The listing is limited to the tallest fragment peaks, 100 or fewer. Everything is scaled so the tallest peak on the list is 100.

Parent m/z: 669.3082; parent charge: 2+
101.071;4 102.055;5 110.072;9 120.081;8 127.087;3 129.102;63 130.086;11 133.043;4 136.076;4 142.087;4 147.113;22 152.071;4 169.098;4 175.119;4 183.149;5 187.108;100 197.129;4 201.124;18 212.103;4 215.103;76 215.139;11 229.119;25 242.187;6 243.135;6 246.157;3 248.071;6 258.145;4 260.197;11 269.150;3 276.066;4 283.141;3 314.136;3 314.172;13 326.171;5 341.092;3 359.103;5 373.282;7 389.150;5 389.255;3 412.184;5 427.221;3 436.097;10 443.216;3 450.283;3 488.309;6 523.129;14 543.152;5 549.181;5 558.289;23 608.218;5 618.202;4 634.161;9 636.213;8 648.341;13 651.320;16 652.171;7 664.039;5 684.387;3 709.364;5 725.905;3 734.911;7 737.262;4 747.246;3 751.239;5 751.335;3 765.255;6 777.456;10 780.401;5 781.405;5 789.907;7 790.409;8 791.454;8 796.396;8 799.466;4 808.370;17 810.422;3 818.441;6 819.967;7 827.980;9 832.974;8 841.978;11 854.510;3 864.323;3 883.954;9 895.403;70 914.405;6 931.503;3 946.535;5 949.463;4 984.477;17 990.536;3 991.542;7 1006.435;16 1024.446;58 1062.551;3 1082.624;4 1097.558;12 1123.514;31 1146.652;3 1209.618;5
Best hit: DVVESC(cam)C(cam)DILK (very strong, 99%)
PTMs: carbamidomethylation on C6 and carbamidomethylation on C7 | Elemental formula: C54H92N14O21S2 | Calculated mass: 1336.6003 Da | Explained intensity: 59% | Bonds covered: 9 of 10
Annotation: y1 = 147.113, y2 = 260.197, y3 = 373.282, y4 = 488.309, y5 = 648.341, y6 = 808.370, y7 = 895.403, y8 = 1024.446, y9 = 1123.514, b2 = 215.103, b3 = 314.172, b4 = 443.216, y1-H2O = 129.102, y1-NH3 = 130.086, y2-H2O = 242.187, y8-H2O = 1006.435, a2 = 187.108, int(VE-CO) = 201.124, int(VE) = 229.119, int(SC(cam)) = 248.071, int(C(cam)D) = 276.066, int(C(cam)DI) = 389.150, int(C(cam)C(cam)D) = 436.097, int(SC(cam)C(cam)D) = 523.129, int(C(cam)C(cam)DI) = 549.181, imm E = 102.055, imm C(cam) = 133.043

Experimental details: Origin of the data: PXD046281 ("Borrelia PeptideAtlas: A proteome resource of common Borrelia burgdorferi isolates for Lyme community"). Sample species: Borreliella burgdorferi. Conditions of this sample: run type: fraction series; strain: B31-5A4; extract: total proteome, high pH reversed-phase fractionation; fraction: fraction 7.